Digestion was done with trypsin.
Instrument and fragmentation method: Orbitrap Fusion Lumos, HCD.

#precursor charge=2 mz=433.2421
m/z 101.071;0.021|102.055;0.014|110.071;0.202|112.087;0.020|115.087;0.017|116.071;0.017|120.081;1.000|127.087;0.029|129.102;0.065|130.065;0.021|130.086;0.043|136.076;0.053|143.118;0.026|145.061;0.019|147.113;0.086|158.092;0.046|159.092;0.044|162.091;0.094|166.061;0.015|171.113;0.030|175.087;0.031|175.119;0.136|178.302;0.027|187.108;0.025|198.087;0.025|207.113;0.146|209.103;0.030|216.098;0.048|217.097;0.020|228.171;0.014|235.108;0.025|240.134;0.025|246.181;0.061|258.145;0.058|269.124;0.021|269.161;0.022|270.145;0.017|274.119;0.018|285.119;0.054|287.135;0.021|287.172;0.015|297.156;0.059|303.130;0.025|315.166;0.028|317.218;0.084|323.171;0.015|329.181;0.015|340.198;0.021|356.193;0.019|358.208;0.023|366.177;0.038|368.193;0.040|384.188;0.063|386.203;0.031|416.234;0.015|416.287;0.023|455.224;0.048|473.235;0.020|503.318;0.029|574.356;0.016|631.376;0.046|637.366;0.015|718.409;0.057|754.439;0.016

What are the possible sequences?
FSGASVAVK, 99%

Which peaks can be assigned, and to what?
120.081 imm(F) | 129.102 y(1)-H2O | 130.086 y(1)-NH3 | 143.118 int. VA-CO | 145.061 int. SG | 147.113 y(1) | 171.113 int. VA | 187.108 int. SV | 198.087 int. SGA-H2O | 207.113 a(2) | 216.098 int. SGA | 217.097 b(2)-H2O | 228.171 y(2)-H2O | 235.108 b(2) | 240.134 int. ASV-H2O | 246.181 y(2) | 258.145 int. ASV | 274.119 b(3)-H2O | 303.130 int. SGAS | 315.166 int. GASV | 317.218 y(3) | 329.181 int. ASVA | 416.287 y(4) | 503.318 y(5) | 574.356 y(6) | 631.376 y(7) | 718.409 y(8)

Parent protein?
superoxide dismutase (D2KHX0), residues 195 to 203.

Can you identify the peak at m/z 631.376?
At m/z 631.376: y(7), corresponding to the last 7 residues (GASVAVK), charge 1+.

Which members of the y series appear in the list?
y1, y2, y3, y4, y5, y6, y7 and y8.

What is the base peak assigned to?
m/z 120.081 is due to imm(F), that is, the immonium ion of phenylalanine.